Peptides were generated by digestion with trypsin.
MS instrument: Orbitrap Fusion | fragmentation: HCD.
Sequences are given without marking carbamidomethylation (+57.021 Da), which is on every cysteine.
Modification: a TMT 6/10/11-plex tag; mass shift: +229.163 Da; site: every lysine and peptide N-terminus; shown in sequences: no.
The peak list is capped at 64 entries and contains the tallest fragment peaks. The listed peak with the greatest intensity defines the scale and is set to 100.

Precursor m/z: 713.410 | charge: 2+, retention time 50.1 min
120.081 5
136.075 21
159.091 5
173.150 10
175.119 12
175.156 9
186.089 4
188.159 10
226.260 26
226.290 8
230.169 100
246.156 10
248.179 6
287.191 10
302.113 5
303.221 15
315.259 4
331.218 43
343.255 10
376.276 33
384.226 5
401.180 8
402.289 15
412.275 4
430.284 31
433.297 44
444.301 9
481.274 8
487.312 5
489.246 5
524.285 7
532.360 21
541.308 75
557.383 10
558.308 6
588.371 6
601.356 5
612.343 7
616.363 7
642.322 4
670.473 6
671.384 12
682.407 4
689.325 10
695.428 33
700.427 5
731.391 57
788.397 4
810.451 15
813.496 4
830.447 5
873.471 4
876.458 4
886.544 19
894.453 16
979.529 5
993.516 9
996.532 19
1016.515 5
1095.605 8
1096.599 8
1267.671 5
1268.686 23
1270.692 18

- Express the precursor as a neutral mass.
  1424.805 Da, found by subtracting 1.00728 from the m/z and multiplying the difference by 2.

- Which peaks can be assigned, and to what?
  y1 +K 376.276, y2 +G 433.297, y3 +V 532.360, y4 +Y 695.428, y5 +D 810.451, y6 +W 996.532, y7 +V 1095.605, b1 +T 331.218, b2 +V 430.284, b3 +W 616.363, b4 +D 731.391, b5 +Y 894.453, b6 +V 993.516, b2-H2O 412.275, a1 303.221, a2 402.289, a3 588.371, internal-WD 302.113, internal-VWD 401.180, Y immonium 136.075, W immonium 159.091, tag ion 230.169

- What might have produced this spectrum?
  TVWDYVGK
Probability: 99%

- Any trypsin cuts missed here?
  No site was missed.

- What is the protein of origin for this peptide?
  Death-inducer obliterator 1 (DIDO1, Q9BTC0), residues 1101 to 1108.